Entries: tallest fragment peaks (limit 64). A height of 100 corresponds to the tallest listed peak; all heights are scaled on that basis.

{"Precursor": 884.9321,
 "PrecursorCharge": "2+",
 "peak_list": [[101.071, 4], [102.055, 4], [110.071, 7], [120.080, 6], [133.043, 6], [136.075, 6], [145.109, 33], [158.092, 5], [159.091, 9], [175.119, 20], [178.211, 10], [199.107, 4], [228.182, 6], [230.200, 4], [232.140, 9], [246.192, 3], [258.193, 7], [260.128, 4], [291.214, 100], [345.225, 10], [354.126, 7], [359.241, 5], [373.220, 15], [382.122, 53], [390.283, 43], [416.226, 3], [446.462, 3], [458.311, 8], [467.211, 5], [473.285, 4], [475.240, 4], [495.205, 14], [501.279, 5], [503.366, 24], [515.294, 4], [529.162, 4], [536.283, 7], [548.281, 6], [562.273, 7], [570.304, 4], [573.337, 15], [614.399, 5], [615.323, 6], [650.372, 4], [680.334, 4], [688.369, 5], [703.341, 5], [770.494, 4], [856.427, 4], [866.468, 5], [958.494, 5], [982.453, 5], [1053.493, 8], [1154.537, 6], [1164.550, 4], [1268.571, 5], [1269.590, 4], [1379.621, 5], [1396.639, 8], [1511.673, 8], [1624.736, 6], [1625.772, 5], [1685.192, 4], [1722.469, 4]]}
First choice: [iTRAQ4plex]-LDQNTAC[Carbamidomethyl]FISGWGR
Match confidence: 99%
Modifications: an iTRAQ 4-plex tag on the N-terminus and carbamidomethylation on C7; Elemental formula: C74[13C]3H117N22[15N]O23S; Calculated monoisotopic mass: 1767.8484 Da; Explained intensity: 32%; Backbone bonds with an ion: 10 of 13; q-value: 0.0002; Source protein: Transmembrane protease serine 12 (Tmprss12, Q3V0Q7); Protein's organism: Mus musculus; Neutral mass: 1767.850 Da
Ions assigned: y1 at 175.119, y2 at 232.140, y4 at 475.240, y5 at 562.273, y8 at 982.453, y9 at 1053.493, y10 at 1154.537, y11 at 1268.571, y12 at 1396.639, y13 at 1511.673, b1 at 258.193, b2 at 373.220, b3 at 501.279, b4 at 615.323, y1-NH3 at 158.092, y12-NH3 at 1379.621, a1 at 230.200, a2 at 345.225, a3 at 473.285, immonium Q at 101.071, immonium F at 120.080, immonium C(cam) at 133.043, immonium W at 159.091, whole tag at 145.109

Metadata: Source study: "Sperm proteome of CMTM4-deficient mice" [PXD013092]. The sample material stems from Mus musculus. Conditions of this sample: material: sperm; itraq mix: Cmtm4 knockout and wild type. enzyme=trypsin. Source instrument: Q Exactive.